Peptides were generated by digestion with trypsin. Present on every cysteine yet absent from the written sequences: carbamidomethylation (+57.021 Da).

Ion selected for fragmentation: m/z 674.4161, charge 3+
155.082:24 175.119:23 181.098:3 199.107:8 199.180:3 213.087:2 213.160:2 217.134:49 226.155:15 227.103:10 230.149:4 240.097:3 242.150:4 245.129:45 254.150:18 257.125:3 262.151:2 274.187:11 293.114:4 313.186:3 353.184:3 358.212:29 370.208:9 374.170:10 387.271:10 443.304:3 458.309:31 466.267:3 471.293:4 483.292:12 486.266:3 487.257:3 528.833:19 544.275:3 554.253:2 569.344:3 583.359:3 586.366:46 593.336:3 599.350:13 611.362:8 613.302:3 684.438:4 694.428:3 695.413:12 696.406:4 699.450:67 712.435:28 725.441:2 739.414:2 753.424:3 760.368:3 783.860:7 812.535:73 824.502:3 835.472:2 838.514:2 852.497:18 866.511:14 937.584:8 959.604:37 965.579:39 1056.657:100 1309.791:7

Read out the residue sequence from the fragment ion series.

Since the precursor at m/z 674.4161 has charge 3+, its neutral mass is 2020.226 Da.

y series, reading in from the C-terminus, initial value water plus a proton (19.018):
y1 175.119: +156.101 = R
y2 274.187: +99.068 = V
y3 387.271: +113.084 = L/I
y4 458.309: +71.038 = A
y5 586.366: +128.057 = Q
y6 699.450: +113.084 = L/I
y7 812.535: +113.085 = L/I
y8 959.604: +147.069 = F
y9 1056.657: +97.053 = P
y? 1309.791: +253.134 = a gap that may be P + R (this step gives no order)
How far from the last y ion to MH+? 711.44 = an unread stretch

b-ion ladder, read starting at the N-terminus, from a single proton (1.007):
b2 230.149: +229.142 = a gap that may be K + T (this step gives no order)
b3 358.212: +128.063 = Q
b4 486.266: +128.054 = Q
b5 599.350: +113.084 = L/I
b6 712.435: +113.085 = L/I
b8 866.511: +154.076 = a gap that may be G + P (this step gives no order)
b9 965.579: +99.068 = V

Result: [gap 229.142]QQLL[gap 154.076]VPFLLQALVR, incomplete where a mass is shown. Read L as L or I.

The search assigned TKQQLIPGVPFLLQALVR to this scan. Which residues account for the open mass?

The gap of 229.142 is TK, calculated 229.143.
The gap of 154.076 is PG, calculated 154.074.
Whole peptide: calculated 2020.220 Da, measured 2020.226.

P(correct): 99%
Labelled peaks: {"155.08": "int(PG)", "175.12": "y1", "213.16": "int(LV)", "217.13": "int(PF-CO)", "230.15": "b2", "242.15": "int(QL)", "245.13": "int(PF)", "254.15": "int(PGV)", "257.13": "int(QQ)", "274.19": "y2", "313.19": "int(LQA)", "358.21": "b3", "370.21": "int(QQL)", "387.27": "y3", "458.31": "y4", "471.29": "int(PFLL)", "483.29": "b9(2+)", "486.27": "b4", "528.83": "y9(2+)", "569.34": "y5-NH3", "586.37": "y5", "599.35": "b5", "684.44": "a6", "694.43": "b6-H2O", "695.41": "b6-NH3", "699.45": "y6", "712.44": "b6", "812.54": "y7", "838.51": "a8", "866.51": "b8", "937.58": "a9", "959.60": "y8", "965.58": "b9", "1056.66": "y9", "1309.79": "y12"}